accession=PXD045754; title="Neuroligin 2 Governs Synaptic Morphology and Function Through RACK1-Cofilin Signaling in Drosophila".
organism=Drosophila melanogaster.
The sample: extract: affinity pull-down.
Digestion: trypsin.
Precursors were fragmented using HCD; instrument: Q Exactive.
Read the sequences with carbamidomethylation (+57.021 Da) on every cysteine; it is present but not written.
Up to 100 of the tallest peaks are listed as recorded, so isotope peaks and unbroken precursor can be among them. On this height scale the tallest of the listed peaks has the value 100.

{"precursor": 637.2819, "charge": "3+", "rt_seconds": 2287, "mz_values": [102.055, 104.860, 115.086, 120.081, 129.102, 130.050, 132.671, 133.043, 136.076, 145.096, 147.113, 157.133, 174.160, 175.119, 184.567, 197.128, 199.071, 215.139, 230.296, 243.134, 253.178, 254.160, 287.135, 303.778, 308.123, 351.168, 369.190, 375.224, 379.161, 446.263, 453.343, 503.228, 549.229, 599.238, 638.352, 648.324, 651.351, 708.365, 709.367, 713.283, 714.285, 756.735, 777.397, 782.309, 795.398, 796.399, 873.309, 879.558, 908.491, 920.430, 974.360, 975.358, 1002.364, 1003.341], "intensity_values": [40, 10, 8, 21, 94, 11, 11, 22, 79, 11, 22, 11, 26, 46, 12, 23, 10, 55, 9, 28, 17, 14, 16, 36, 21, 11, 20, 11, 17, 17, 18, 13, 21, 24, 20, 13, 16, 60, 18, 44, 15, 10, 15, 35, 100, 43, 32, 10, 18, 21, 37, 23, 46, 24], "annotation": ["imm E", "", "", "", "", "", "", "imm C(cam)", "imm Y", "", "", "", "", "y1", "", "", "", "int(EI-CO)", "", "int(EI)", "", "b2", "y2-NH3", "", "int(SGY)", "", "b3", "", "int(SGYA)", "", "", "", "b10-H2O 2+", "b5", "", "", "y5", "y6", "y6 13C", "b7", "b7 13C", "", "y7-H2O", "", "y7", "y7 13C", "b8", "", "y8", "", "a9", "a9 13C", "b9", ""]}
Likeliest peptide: RPDDDGGCEISGYALER - confident
Formula: C77H120N24O31S | Calculated monoisotopic mass: 1908.8272 Da | Matched intensity: 62%